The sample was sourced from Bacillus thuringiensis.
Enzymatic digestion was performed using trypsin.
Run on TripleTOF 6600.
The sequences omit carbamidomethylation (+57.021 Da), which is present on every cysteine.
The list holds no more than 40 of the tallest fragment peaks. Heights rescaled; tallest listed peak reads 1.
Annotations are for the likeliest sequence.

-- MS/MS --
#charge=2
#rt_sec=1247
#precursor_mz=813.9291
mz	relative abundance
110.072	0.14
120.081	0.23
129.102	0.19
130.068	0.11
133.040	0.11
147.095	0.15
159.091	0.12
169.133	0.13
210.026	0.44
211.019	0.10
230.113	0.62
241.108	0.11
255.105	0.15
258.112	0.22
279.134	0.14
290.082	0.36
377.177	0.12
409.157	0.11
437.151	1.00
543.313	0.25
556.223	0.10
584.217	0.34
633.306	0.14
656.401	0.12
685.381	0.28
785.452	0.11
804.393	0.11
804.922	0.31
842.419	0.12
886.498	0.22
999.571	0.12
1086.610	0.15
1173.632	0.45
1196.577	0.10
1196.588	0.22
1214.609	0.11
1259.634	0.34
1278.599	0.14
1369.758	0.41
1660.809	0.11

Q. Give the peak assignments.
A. y5 543.313 | y6 656.401 | y7 785.452 | y8 886.498 | y9 999.571 | y10 1086.610 | y11 1173.632 | y13 1369.758 | y13^2+ 685.381 | b2 258.112 | b8 842.419 | y1-H2O 129.102 | a2 230.113 | precursor-H2O^2+ 804.922

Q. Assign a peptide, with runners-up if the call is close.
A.
1. QEPVSSLTELPEAVK: 99%

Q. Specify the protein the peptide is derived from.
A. Fe-S cluster assembly protein SufD (sufD, A0AB36TXR7), residues 64 to 78.

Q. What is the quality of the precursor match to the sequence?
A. theoretical_mz=813.9329; error=-4.7 ppm.